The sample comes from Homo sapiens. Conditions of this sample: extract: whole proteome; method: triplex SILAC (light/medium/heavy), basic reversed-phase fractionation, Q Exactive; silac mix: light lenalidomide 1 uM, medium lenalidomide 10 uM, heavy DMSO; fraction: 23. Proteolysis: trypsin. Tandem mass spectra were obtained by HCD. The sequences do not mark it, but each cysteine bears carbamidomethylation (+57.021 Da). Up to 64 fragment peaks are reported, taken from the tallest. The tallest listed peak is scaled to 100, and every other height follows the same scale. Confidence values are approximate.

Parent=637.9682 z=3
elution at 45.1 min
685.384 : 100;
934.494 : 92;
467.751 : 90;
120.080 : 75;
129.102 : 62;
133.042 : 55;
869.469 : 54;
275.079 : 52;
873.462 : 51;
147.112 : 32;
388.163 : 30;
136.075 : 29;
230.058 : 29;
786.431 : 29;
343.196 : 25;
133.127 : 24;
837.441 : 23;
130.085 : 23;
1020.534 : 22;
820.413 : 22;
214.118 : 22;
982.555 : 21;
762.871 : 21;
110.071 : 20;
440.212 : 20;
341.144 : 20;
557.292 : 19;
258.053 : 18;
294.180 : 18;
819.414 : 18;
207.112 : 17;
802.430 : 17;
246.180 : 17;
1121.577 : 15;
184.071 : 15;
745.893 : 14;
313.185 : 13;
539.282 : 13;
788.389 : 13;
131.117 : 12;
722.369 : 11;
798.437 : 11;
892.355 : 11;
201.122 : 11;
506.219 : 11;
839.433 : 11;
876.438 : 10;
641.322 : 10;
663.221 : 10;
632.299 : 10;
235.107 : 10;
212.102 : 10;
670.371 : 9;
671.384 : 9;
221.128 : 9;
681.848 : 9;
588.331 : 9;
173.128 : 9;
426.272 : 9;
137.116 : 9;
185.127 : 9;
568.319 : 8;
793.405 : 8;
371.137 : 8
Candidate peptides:
- CNLCDKTFSTPNEVVK | 99%
Mods: only the fixed ones
Formula: C80H130N22O28S2
Calculated monoisotopic mass: 1910.8866 Da
Precursor error: -2.0 ppm
Intensity explained: 53%
From protein: Zinc finger and BTB domain-containing protein 2 (ZBTB2, Q8N680)
Species: Homo sapiens
Residues whose order the peaks leave open: C4-D5, N12-E13
Fragment matches:
685.384	y6
120.080	immonium F
129.102	y1-H2O
133.042	a1
275.079	b2
873.462	y8
147.112	y1
388.163	b3
786.431	y7
343.196	y6^2+
130.085	y1-NH3
1020.534	y9
762.871	y13^2+
440.212	int. PNEV
341.144	int. PNE
258.053	b2-NH3
819.414	y14^2+
207.112	int. FS-CO
246.180	y2
1121.577	y10
539.282	int. PNEVV
892.355	b7
876.438	y15^2+
663.221	b5
235.107	int. FS
212.102	int. PN
588.331	y5
173.128	y3^2+
371.137	b3-NH3